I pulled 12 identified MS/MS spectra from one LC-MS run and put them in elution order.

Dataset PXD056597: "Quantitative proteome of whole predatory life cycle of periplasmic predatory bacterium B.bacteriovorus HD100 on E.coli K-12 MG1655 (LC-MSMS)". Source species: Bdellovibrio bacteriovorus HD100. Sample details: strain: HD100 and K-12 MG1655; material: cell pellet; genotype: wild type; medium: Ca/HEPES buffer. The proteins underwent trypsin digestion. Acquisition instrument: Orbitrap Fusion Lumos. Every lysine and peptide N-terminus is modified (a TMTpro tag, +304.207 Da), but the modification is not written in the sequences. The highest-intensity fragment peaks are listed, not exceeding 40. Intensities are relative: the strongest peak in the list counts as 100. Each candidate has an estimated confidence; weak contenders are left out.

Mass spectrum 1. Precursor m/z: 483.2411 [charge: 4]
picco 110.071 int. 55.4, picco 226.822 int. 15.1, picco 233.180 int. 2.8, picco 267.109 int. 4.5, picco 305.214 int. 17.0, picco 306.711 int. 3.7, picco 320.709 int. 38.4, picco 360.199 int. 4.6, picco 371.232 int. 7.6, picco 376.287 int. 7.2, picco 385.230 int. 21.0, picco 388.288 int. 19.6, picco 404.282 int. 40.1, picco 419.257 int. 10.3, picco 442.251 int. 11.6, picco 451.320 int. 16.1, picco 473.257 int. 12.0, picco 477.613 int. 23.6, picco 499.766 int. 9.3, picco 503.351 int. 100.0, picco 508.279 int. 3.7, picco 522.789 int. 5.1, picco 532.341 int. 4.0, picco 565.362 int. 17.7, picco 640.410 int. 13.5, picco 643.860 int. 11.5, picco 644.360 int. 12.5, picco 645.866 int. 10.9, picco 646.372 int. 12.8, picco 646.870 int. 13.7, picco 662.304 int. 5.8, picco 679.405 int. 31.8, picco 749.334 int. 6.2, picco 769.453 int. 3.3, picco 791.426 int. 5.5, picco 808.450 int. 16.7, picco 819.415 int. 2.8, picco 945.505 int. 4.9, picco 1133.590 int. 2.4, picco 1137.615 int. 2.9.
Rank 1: NLNHNFHSGNMQGR [99%]
Error: +0.2 ppm
Labelled peaks: 110.071 = imm. H | 305.214 = cleaved tag | 360.199 = y3 | 419.257 = b1 | 532.341 = b2 | 662.304 = y6 | 749.334 = y7
Likely co-fragmented peptide: VVHENNK [z=3] - 451.320 = y1 | 503.351 = b2 | 565.362 = y2 | 640.410 = b3 | 679.405 = y3 | 769.453 = b4 | 808.450 = y4 | 945.505 = y5

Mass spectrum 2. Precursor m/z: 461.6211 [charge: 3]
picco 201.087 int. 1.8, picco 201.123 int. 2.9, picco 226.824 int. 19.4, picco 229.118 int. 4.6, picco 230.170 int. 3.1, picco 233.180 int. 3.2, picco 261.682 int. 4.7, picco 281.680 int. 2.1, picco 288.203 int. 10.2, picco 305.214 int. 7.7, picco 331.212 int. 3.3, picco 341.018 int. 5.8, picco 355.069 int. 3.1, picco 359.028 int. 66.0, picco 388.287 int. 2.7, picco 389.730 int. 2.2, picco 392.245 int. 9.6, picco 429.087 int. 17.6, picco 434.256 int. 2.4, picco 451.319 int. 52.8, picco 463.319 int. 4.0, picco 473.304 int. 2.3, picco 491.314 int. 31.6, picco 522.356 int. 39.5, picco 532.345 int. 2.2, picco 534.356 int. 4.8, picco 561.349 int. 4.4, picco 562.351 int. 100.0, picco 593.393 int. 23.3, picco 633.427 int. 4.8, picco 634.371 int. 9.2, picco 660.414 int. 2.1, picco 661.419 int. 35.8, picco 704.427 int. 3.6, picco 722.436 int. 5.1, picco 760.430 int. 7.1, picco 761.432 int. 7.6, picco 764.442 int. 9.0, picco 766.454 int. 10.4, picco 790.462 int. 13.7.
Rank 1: SVAVEAAK [99%]
Error: -0.8 ppm
Labelled peaks: 201.087 = internal EA | 201.123 = internal VE-CO | 229.118 = internal VE | 261.682 = y2^2 | 305.214 = cleaved tag | 392.245 = b1 | 451.319 = y1 | 463.319 = a2 | 473.304 = b2-H2O | 491.314 = b2 | 522.356 = y2 | 534.356 = a3 | 562.351 = b3 | 593.393 = y3 | 633.427 = a4 | 661.419 = b4 | 704.427 = y4-H2O | 722.436 = y4 | 790.462 = b5

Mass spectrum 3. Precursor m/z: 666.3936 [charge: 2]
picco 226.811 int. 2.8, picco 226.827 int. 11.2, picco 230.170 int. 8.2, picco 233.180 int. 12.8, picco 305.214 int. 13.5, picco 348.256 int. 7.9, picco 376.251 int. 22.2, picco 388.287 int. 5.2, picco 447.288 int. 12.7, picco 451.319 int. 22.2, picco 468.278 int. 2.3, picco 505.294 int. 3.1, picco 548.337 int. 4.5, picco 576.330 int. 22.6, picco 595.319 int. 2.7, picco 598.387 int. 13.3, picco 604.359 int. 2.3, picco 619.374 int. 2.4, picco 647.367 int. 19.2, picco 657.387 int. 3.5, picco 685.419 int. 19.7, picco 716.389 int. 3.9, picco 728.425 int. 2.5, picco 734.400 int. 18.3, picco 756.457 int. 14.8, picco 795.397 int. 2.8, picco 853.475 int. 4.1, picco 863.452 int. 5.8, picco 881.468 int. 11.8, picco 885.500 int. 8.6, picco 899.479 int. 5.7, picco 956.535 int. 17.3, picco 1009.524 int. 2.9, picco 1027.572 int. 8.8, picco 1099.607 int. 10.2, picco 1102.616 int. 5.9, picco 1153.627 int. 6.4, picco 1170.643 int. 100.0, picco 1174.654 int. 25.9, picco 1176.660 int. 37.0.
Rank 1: AAEASFK [99%]
Error: -1.2 ppm
Labelled peaks: 305.214 = cleaved tag | 348.256 = a1 | 376.251 = b1 | 447.288 = b2 | 451.319 = y1 | 548.337 = a3 | 576.330 = b3 | 598.387 = y2 | 619.374 = a4 | 647.367 = b4 | 657.387 = p-H2O^2 | 685.419 = y3 | 716.389 = b5-H2O | 734.400 = b5 | 756.457 = y4 | 853.475 = a6 | 863.452 = b6-H2O | 881.468 = b6 | 885.500 = y5 | 956.535 = y6

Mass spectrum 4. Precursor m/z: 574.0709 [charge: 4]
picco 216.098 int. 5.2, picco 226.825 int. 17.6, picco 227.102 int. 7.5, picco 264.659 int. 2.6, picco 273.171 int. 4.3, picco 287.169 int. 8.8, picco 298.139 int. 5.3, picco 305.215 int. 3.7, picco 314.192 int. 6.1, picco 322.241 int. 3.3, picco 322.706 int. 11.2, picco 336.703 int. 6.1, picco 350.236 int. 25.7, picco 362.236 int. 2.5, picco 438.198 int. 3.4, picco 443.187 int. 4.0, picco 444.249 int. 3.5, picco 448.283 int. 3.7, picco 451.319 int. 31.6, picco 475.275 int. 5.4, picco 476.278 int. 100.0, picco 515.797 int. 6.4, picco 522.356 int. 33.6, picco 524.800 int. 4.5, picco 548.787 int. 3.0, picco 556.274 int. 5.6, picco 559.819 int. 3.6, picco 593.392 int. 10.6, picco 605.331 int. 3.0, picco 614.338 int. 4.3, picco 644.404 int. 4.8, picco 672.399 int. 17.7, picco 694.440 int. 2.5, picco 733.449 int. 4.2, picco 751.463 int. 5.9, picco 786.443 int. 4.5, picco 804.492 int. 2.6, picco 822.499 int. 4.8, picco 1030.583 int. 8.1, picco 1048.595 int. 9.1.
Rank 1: GNPVNTSGTLPEAGTAAK [99%]
Error: -1.1 ppm
Labelled peaks: 216.098 = internal NT | 227.102 = internal PE | 298.139 = internal PEA | 305.215 = cleaved tag | 362.236 = b1 | 448.283 = a2 | 451.319 = y1 | 476.278 = b2 | 515.797 = y8-H2O^2 | 522.356 = y2 | 524.800 = y8^2 | 556.274 = internal PVNTSG | 593.392 = y3 | 644.404 = a4 | 672.399 = b4 | 694.440 = y4 | 733.449 = y5-H2O | 751.463 = y5 | 786.443 = b5 | 804.492 = y6-H2O | 822.499 = y6 | 1030.583 = y8-H2O | 1048.595 = y8

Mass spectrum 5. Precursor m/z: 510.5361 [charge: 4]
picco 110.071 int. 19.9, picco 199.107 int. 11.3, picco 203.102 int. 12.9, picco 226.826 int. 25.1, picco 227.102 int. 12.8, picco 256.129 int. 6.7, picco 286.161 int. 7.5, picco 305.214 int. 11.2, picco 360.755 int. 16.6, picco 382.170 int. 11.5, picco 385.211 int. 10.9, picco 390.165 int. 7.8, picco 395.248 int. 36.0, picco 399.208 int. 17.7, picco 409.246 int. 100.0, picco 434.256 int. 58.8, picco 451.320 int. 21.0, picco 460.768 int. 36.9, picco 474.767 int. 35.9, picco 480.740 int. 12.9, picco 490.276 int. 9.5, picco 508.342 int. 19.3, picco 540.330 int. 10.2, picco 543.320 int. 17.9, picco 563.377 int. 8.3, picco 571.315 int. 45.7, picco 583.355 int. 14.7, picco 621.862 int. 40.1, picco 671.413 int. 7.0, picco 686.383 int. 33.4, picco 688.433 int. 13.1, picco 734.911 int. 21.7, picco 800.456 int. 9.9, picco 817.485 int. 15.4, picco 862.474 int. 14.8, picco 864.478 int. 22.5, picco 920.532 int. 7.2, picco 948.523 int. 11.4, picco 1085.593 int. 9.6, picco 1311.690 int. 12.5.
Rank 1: EHPEYMVELRK [99%]
Error: -0.7 ppm
Labelled peaks: 110.071 = imm. H | 199.107 = internal PE-CO | 227.102 = internal PE | 286.161 = b2^2 | 305.214 = cleaved tag | 360.755 = y3^2 | 390.165 = internal PEY | 399.208 = b4^2 | 434.256 = b1 | 451.320 = y1 | 480.740 = b5^2 | 490.276 = y9^3 | 540.330 = y6^2 | 543.320 = a2 | 571.315 = b2 | 621.862 = y7^2 | 686.383 = y8^2 | 734.911 = y9^2

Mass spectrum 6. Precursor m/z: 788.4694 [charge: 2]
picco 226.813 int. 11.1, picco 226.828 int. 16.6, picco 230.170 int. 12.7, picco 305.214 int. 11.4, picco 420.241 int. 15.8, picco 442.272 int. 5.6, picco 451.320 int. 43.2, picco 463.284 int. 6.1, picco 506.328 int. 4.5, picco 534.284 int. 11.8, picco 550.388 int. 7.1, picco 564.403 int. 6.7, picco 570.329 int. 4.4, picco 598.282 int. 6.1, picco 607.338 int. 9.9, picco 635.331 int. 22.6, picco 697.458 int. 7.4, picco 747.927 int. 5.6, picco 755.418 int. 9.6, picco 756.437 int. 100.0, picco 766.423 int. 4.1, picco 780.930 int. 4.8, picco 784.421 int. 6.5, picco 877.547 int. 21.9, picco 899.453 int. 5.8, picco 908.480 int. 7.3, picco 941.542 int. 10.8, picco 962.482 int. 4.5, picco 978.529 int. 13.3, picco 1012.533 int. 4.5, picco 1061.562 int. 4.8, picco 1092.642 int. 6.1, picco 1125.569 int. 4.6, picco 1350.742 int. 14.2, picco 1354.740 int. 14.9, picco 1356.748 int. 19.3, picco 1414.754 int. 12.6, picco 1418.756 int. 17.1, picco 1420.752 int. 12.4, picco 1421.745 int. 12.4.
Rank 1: HQVDDLLK [99%]
Error: -2.2 ppm
Labelled peaks: 305.214 = cleaved tag | 442.272 = b1 | 451.320 = y1 | 564.403 = y2 | 570.329 = b2 | 784.421 = b4 | 899.453 = b5 | 1012.533 = b6

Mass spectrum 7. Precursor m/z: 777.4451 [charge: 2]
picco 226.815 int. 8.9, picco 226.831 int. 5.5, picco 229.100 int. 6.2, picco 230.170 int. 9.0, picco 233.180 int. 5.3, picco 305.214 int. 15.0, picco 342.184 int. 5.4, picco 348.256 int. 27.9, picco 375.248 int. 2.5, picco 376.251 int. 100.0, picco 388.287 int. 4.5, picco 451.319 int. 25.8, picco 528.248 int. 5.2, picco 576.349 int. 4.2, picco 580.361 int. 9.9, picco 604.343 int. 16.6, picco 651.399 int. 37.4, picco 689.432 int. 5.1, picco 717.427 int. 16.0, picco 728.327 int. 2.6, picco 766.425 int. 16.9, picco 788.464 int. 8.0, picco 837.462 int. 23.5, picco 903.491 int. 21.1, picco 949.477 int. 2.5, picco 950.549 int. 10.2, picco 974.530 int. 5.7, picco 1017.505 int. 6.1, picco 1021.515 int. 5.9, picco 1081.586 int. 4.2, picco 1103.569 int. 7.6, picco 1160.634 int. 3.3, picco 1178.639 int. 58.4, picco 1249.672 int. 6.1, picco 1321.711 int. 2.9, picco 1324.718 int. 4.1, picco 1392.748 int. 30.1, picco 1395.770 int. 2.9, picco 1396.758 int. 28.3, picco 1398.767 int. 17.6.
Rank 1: APMIADAEK [99%]
Error: -1.5 ppm
Labelled peaks: 229.100 = internal PM | 305.214 = cleaved tag | 342.184 = internal PMI | 348.256 = a1 | 376.251 = b1 | 451.319 = y1 | 528.248 = internal PMIAD | 576.349 = a3 | 580.361 = y2 | 604.343 = b3 | 651.399 = y3 | 689.432 = a4 | 717.427 = b4 | 766.425 = y4 | 788.464 = b5 | 837.462 = y5 | 903.491 = b6 | 950.549 = y6 | 974.530 = b7 | 1081.586 = y7 | 1103.569 = b8 | 1160.634 = y8-H2O | 1178.639 = y8

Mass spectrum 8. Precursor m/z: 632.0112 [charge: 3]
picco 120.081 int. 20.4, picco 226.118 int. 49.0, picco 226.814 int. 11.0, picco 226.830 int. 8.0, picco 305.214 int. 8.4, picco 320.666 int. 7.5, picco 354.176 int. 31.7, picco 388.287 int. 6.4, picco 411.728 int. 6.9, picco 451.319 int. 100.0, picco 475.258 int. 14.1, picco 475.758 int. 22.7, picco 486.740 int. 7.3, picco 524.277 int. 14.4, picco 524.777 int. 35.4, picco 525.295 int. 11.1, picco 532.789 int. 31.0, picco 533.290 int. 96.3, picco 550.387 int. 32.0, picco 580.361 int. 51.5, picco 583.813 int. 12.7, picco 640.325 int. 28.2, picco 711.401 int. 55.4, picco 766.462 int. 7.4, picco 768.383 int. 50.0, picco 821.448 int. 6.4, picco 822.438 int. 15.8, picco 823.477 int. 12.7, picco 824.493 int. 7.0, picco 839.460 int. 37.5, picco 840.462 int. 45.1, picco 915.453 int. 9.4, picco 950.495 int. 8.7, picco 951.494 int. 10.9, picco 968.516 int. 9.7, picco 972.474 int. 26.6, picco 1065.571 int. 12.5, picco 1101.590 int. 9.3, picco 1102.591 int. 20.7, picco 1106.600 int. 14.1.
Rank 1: GYDQFGVGSEVK [99%]
Error: -0.6 ppm
Labelled peaks: 120.081 = imm. F | 305.214 = cleaved tag | 451.319 = y1 | 525.295 = b2 | 550.387 = y2 | 640.325 = b3 | 766.462 = y4 | 768.383 = b4 | 823.477 = y5 | 915.453 = b5 | 972.474 = b6

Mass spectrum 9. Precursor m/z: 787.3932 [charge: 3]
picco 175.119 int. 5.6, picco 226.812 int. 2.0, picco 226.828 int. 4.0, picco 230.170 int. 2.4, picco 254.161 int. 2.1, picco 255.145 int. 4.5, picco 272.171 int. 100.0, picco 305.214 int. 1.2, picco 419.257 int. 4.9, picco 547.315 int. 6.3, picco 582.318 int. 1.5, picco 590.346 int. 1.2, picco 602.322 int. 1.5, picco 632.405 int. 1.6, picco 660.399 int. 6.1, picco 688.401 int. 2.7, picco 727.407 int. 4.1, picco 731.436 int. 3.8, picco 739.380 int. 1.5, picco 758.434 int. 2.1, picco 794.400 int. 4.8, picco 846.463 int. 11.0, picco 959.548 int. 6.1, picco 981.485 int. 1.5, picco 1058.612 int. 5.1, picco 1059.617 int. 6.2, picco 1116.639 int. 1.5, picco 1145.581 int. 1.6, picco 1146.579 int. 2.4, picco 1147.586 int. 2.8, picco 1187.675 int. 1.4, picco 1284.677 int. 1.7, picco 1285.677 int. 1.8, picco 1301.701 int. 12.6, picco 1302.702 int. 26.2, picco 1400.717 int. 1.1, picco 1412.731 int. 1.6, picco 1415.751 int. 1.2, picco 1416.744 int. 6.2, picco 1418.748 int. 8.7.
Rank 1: NYPDPM(ox)EVLNQHGADALR [90%]
Error: +1.1 ppm
Labelled peaks: 175.119 = y1 | 305.214 = cleaved tag | 419.257 = b1 | 582.318 = b2 | 602.322 = y6 | 739.380 = y7 | 794.400 = b4 | 981.485 = y9
Likely co-fragmented peptide: NQIADLVGADPR [z=2] - 272.171 = y2 | 547.315 = b2 | 660.399 = b3 | 727.407 = y7 | 731.436 = b4 | 846.463 = b5 | 959.548 = b6 | 1058.612 = b7 | 1301.701 = b10

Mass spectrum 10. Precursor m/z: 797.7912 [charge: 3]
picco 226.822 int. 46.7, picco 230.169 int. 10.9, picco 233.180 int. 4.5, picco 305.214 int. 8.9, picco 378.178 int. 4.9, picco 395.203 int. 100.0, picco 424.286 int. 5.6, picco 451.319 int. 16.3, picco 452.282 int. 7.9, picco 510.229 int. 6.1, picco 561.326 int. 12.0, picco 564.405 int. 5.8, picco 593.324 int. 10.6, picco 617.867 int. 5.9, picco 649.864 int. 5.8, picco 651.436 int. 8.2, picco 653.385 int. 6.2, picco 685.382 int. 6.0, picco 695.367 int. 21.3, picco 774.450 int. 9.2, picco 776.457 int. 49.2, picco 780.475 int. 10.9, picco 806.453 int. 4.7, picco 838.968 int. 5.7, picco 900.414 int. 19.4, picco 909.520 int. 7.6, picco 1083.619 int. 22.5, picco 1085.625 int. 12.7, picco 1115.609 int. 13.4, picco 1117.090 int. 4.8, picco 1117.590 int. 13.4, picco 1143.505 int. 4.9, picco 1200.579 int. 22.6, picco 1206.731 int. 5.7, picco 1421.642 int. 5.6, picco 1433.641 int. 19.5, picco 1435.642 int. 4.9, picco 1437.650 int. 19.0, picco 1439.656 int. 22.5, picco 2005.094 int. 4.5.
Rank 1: M(ox)EKGDLALEESLK [90%]
Error: -1.3 ppm
Labelled peaks: 305.214 = cleaved tag | 451.319 = y1 | 564.405 = y2 | 593.324 = b5^2 | 649.864 = b6^2 | 651.436 = y3 | 685.382 = b7^2 | 776.457 = p-CH4SO^3 | 780.475 = y4 | 806.453 = b9^2 | 909.520 = y5 | 1206.731 = y8
Likely co-fragmented peptide: FQDVGSFDYGR [z=2] - 395.203 = y3 | 510.229 = y4 | 695.367 = b3 | 900.414 = y8 | 1143.505 = y10 | 1200.579 = b8

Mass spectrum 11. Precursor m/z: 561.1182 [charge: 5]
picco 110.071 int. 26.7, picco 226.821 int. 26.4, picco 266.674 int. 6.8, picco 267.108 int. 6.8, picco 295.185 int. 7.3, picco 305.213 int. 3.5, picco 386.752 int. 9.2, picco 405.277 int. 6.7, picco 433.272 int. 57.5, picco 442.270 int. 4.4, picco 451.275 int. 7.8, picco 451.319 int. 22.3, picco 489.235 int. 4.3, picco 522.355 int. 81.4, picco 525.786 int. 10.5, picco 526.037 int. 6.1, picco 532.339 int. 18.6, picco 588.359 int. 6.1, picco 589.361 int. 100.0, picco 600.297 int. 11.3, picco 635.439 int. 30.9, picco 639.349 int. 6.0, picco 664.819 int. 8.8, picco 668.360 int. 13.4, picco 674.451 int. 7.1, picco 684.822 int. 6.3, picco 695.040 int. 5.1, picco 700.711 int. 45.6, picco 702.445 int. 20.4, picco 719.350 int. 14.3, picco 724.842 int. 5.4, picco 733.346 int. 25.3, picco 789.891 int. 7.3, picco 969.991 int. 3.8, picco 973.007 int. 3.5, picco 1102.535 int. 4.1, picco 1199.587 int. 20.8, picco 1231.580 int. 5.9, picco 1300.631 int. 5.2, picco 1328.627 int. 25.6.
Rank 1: QVGIPSELRTEGLTDEHIAK [99%]
Error: -1.2 ppm
Labelled peaks: 110.071 = imm. H | 267.108 = internal EH | 305.213 = cleaved tag | 386.752 = y4^2 | 405.277 = a1 | 433.272 = b1 | 442.270 = y5-H2O^2 | 451.275 = y5^2 | 451.319 = y1 | 522.355 = y2 | 532.339 = b2 | 589.361 = b3 | 635.439 = y3 | 639.349 = y14^3 | 668.360 = y15^3 | 674.451 = a4 | 700.711 = y16^3 | 702.445 = b4

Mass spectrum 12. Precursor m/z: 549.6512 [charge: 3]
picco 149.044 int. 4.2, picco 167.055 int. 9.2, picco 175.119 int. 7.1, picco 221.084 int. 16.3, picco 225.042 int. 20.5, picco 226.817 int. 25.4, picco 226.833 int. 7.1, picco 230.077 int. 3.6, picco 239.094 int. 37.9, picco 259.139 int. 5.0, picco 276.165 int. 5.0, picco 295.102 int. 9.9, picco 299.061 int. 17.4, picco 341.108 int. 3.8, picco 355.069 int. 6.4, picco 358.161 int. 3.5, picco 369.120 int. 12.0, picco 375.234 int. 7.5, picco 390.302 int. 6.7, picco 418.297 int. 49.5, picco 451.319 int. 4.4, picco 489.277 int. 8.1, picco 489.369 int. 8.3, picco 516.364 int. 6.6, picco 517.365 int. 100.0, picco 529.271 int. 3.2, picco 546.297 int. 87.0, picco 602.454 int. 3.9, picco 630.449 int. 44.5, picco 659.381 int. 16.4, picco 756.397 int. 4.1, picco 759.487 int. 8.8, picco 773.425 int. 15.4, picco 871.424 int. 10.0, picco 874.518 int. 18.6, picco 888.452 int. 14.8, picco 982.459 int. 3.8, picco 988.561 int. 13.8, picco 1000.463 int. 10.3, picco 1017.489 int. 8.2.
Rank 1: LVIEDNLGNVTR [99%]
Error: -0.4 ppm
Labelled peaks: 175.119 = y1 | 230.077 = internal DN | 259.139 = y2-NH3 | 276.165 = y2 | 358.161 = internal IED | 375.234 = y3 | 390.302 = a1 | 418.297 = b1 | 489.277 = y4 | 489.369 = a2 | 517.365 = b2 | 529.271 = y5-NH3 | 546.297 = y5 | 602.454 = a3 | 630.449 = b3 | 659.381 = y6 | 756.397 = y7-NH3 | 759.487 = b4 | 773.425 = y7 | 871.424 = y8-NH3 | 874.518 = b5 | 888.452 = y8 | 988.561 = b6 | 1000.463 = y9-NH3 | 1017.489 = y9